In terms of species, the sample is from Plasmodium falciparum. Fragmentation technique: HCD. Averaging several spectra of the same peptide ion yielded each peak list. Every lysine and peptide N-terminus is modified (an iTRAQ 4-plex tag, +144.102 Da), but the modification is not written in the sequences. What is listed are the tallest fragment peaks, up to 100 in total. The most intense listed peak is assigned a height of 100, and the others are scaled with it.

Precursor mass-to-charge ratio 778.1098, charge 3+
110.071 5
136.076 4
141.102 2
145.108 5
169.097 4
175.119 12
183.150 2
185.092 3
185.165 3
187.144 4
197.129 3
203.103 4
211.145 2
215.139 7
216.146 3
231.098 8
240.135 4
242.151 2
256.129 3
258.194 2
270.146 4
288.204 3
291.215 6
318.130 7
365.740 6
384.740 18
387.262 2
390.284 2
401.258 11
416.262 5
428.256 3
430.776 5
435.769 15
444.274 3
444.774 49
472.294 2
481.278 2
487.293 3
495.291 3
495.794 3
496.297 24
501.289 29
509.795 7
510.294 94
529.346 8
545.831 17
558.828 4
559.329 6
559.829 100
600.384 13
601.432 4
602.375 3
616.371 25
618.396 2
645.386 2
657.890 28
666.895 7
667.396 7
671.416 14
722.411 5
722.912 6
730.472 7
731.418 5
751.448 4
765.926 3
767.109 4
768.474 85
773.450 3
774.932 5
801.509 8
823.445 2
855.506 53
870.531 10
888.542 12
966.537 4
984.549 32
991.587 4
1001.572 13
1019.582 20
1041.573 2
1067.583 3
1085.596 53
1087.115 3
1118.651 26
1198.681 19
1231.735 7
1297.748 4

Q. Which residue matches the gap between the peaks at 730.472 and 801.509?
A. Peak-to-peak difference 71.037; matches alanine (A), residue mass 71.037.

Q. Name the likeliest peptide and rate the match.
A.
#1 ALKEASM[+15.9949]VITESPAALQLR	99%

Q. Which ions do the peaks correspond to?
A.
| m/z | ion |
|---|---|
| 175.12 | y1 |
| 288.20 | y2 |
| 416.26 | y3 |
| 529.35 | y4 |
| 600.38 | y5 |
| 671.42 | y6 |
| 768.47 | y7 |
| 384.74 | y7(2+) |
| 855.51 | y8 |
| 428.26 | y8(2+) |
| 984.55 | y9 |
| 1085.60 | y10 |
| 1198.68 | y11 |
| 1297.75 | y12 |
| 216.15 | b1 |
| 601.43 | b3 |
| 730.47 | b4 |
| 365.74 | b4(2+) |
| 801.51 | b5 |
| 401.26 | b5(2+) |
| 888.54 | b6 |
| 444.77 | b6(2+) |
| 751.45 | y7-17 |
| 966.54 | y9-18 |
| 1067.58 | y10-18 |
| 870.53 | b6-18 |
| 435.77 | b6-18(2+) |
| 141.10 | internal-PA-28 |
| 169.10 | internal-PA |
| 185.09 | internal-SP |
| 187.14 | internal-IT-28 |
| 197.13 | internal-IT-18 |
| 203.10 | internal-TE-28 |
| 215.14 | internal-IT |
| 231.10 | internal-TE |
| 240.14 | internal-PAA |
| 242.15 | internal-LQ |
| 256.13 | internal-SPA |
| 318.13 | internal-TES |
| 481.28 | internal-PAALQ |
| 145.11 | intact tag |

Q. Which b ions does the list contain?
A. b1, b3, b4, b5 and b6.

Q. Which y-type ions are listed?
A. y1, y2, y3, y4, y5, y6, y7, y8, y9, y10, y11 and y12.

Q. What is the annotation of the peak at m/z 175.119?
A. For m/z 175.119, the assignment is y1: the last residue (R), charge 1+.